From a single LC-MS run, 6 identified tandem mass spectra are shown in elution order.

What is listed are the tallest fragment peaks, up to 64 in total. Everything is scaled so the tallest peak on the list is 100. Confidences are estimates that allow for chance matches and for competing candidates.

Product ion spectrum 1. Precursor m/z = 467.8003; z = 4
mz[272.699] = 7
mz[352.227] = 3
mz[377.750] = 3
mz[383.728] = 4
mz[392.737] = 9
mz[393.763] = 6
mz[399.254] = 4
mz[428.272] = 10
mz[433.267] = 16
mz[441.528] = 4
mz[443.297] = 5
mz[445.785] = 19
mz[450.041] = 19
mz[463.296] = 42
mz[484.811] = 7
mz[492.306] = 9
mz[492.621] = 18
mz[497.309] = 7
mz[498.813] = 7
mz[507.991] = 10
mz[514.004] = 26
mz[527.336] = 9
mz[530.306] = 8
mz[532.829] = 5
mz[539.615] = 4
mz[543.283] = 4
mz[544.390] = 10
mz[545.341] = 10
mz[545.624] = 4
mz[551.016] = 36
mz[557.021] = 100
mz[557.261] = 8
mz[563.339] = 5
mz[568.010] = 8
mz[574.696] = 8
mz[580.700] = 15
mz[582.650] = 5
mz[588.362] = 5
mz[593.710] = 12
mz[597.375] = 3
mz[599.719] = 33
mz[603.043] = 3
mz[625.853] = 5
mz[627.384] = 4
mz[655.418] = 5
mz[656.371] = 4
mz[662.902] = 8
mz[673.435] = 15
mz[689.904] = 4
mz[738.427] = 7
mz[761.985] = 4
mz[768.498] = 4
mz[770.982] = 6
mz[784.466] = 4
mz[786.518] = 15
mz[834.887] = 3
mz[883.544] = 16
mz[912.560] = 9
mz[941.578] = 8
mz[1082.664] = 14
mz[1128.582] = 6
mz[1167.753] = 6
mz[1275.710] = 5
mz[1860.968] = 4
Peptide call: AKELRKEKVLEIRKK [95%]
Theoretical neutral mass: 1867.1731 Da
Precursor error: -0.5 ppm
Bond coverage: 8 of 14
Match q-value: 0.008
Order not shown by the fragments: L4-K8, I12-K14
Ions assigned: y4+ at 544.390, y4++ at 272.699, y5+ at 673.435, y6+ at 786.518, y6++ at 393.763, y7++ at 443.297, y12+++ at 514.004, y13+++ at 557.021, y14+++ at 599.719, y14++++ at 450.041, b8++ at 492.306, b9+ at 1082.664, b10+++ at 399.254, b11++ at 662.902, b14+++ at 574.696, y5-H2O+ at 655.418, y6-H2O+ at 768.498, y12-NH3++ at 761.985, b9-H2O++ at 532.829, precursor-H2O++++ at 463.296

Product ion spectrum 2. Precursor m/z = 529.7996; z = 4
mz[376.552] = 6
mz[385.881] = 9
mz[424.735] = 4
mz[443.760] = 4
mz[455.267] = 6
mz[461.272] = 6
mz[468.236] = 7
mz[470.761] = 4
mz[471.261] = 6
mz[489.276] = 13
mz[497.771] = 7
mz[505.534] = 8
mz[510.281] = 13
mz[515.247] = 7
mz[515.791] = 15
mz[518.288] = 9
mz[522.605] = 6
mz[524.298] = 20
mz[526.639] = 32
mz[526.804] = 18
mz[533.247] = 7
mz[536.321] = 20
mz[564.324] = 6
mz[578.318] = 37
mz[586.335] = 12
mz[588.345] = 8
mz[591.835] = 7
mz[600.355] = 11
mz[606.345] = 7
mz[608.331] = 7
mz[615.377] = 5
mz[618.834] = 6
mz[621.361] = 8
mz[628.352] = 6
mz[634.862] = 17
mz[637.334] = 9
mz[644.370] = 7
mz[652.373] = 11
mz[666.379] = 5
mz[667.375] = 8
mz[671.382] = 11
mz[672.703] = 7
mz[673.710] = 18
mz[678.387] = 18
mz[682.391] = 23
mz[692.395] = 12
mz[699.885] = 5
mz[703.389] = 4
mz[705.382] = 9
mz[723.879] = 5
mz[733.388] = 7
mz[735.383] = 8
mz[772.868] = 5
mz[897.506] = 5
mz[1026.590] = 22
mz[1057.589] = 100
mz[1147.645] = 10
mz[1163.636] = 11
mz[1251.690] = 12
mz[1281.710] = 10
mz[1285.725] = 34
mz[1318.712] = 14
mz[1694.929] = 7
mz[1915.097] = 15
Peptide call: PPVKTKFGYHIIM(+15.99)VEGRK [99%]
Theoretical neutral mass: 2115.1663 Da
Precursor error: +1.4 ppm
Bond coverage: 10 of 17
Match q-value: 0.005
Order not shown by the fragments: P2-V3, T5-K6, G8-H10, E15-K18
Ions assigned: y4+ at 489.276, y5+ at 588.345, y6+ at 735.383, y7++ at 424.735, y11+ at 1318.712, y12++ at 733.388, y14+ at 1694.929, y15+++ at 608.331, y17+++ at 673.710, y17++++ at 505.534, b10++ at 578.318, b10+++ at 385.881, b11++ at 634.862, b12+++ at 461.272, b13+++ at 510.281, y4-H2O+ at 471.261, y6-CH4SO+ at 671.382, b11-NH3+ at 1251.690, b12-H2O++ at 682.391

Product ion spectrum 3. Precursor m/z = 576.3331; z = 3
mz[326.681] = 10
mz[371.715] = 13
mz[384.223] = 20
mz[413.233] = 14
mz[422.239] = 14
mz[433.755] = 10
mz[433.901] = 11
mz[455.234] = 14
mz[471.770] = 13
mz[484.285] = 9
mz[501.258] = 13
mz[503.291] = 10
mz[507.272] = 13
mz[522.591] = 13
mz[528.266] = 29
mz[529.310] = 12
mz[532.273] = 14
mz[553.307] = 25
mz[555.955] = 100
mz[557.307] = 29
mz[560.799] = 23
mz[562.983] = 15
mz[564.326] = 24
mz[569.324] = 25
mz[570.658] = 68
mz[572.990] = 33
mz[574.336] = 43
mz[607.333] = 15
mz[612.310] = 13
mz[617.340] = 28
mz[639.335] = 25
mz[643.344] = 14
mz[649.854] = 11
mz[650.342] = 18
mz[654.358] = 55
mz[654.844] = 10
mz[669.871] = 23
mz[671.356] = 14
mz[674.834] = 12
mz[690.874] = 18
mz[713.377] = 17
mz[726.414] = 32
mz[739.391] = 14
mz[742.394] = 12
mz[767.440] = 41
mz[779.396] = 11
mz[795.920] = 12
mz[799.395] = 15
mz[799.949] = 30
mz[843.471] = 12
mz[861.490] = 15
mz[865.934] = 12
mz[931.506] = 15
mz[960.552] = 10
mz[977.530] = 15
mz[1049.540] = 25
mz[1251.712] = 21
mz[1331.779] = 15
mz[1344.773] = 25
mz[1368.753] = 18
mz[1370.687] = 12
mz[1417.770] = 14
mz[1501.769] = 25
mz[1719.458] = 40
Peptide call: KFLANVSTVLTSKYR [99%]
Theoretical neutral mass: 1725.9778 Da
Precursor error: -0.2 ppm
Bond coverage: 9 of 14
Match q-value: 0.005
Order not shown by the fragments: A4-N5, V6-S7, S12-R15
Ions assigned: y4+ at 553.307, y5+ at 654.358, y6+ at 767.440, y6++ at 384.223, y7++ at 433.755, y8++ at 484.285, y12++ at 669.871, y13++ at 726.414, y14++ at 799.949, b5+ at 574.336, b8+ at 861.490, b9+ at 960.552, b5-NH3+ at 557.307, b7-H2O++ at 371.715, b8-H2O+ at 843.471, b8-H2O++ at 422.239, b9-H2O++ at 471.770, precursor-NH3+++ at 570.658

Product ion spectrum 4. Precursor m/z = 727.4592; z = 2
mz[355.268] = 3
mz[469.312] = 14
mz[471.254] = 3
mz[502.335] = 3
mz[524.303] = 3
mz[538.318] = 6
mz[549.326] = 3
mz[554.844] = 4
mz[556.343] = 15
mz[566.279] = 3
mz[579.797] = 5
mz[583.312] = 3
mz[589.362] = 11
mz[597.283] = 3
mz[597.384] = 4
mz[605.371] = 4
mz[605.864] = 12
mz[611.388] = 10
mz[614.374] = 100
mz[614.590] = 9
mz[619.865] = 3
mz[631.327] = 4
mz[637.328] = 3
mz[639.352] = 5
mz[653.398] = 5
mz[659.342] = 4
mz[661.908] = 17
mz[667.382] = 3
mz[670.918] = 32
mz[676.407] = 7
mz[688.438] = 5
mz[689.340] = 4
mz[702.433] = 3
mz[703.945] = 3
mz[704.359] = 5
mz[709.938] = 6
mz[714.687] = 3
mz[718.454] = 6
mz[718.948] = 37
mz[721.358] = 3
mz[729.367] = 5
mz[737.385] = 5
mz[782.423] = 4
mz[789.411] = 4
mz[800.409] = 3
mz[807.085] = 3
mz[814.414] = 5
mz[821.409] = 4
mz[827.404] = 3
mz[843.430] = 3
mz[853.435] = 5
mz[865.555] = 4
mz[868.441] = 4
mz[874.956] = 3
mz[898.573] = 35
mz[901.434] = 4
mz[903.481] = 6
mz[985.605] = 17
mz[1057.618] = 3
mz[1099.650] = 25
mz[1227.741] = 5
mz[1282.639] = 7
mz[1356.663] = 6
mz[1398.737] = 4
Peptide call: LLKNSPLVSRLTL [99%]
Theoretical neutral mass: 1452.9028 Da
Precursor error: +0.7 ppm
Bond coverage: 12 of 12
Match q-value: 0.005
Order not shown by the fragments: none
Ions assigned: y4+ at 502.335, y5+ at 589.362, y6+ at 688.438, y8+ at 898.573, y9+ at 985.605, y10+ at 1099.650, y11+ at 1227.741, y11++ at 614.374, y12++ at 670.918, b3+ at 355.268, b4+ at 469.312, b5+ at 556.343, b6+ at 653.398, b8+ at 865.555, b10++ at 554.844, b11++ at 611.388, b12++ at 661.908, y11-H2O++ at 605.371, y11-NH3++ at 605.864, precursor-H2O++ at 718.454, precursor-NH3++ at 718.948

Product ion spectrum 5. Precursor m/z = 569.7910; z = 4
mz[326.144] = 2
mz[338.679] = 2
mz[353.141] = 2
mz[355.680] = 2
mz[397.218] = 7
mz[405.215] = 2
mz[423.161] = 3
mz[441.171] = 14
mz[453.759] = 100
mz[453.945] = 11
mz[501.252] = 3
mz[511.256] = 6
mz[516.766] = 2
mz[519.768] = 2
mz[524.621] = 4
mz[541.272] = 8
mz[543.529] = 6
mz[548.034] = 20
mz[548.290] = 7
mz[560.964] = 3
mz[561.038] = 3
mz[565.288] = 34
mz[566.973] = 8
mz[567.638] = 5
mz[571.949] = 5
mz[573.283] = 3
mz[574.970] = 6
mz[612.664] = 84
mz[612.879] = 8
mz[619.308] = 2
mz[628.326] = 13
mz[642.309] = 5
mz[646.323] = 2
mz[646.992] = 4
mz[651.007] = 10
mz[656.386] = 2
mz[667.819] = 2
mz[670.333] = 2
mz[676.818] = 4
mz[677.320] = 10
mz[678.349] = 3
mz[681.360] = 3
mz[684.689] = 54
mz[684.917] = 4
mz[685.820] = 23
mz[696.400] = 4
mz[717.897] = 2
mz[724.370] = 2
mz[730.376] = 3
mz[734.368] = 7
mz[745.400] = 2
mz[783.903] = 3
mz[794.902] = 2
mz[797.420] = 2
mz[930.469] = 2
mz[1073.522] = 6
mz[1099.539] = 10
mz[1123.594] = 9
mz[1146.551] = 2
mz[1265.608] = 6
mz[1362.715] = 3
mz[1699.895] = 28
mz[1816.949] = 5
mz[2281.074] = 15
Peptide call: SHTDIRVPDFSDYRRAEVL [99%]
Theoretical neutral mass: 2275.1345 Da
Precursor error: +0.2 ppm
Bond coverage: 9 of 18
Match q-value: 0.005
Order not shown by the fragments: P8-D9, F10-D12, Y13-L19
Ions assigned: y7++ at 453.759, y10++ at 628.326, y12++ at 734.368, y13++ at 783.903, y14+++ at 574.970, y15+++ at 612.664, y16+++ at 651.007, y17+++ at 684.689, y18+++ at 730.376, y18++++ at 548.034, b3+ at 326.144, b4+ at 441.171, b6++ at 355.680, b7++ at 405.215, b9++ at 511.256, b12++ at 685.820, b4-H2O+ at 423.161, b11-H2O++ at 619.308, b12-H2O++ at 676.818, precursor-H2O++++ at 565.288, y18++++ isotope at 548.290

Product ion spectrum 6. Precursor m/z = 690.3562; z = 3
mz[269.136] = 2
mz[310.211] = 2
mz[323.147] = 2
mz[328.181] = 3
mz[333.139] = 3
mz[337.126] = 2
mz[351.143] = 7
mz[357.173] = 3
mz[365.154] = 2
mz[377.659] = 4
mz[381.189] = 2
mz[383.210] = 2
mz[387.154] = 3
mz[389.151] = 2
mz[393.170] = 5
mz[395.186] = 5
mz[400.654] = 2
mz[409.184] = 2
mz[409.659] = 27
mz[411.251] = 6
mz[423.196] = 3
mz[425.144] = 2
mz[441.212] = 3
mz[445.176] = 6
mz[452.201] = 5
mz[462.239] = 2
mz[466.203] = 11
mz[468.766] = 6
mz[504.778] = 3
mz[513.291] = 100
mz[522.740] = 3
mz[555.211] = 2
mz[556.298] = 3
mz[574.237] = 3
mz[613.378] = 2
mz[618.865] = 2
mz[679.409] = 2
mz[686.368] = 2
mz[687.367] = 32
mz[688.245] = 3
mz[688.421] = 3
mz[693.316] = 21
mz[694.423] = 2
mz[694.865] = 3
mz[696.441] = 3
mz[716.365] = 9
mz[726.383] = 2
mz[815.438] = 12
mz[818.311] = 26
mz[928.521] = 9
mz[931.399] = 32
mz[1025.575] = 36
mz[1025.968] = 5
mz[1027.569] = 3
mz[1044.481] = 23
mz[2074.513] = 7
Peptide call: (+42.01)-GNRGM(+15.99)EDLIPLVNRLQDA [90%]
Theoretical neutral mass: 2068.0371 Da
Precursor error: +4.7 ppm
Bond coverage: 8 of 17
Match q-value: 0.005
Order not shown by the fragments: G1-M5, E6-D7, N13-L15, Q16-A18
Ions assigned: y3+ at 333.139, y6+ at 716.365, y7+ at 815.438, y8+ at 928.521, y9+ at 1025.575, y9++ at 513.291, b5+ at 574.237, b7+ at 818.311, b7++ at 409.659, b8+ at 931.399, b8++ at 466.203, b9+ at 1044.481, b9++ at 522.740, y9-NH3++ at 504.778, b7-H2O++ at 400.654, int PLV at 310.211

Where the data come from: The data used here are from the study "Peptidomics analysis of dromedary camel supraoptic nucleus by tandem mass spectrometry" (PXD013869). The sample was prepared from Camelus dromedarius. Recorded for this sample: run type: fraction series; material: supraoptic nucleus; setting: summer; extract: aqueous 2,5-dihydroxybenzoic acid extract, C18 HPLC fraction. Measurement was carried out with no protease digestion. Spectra were acquired on impact HD.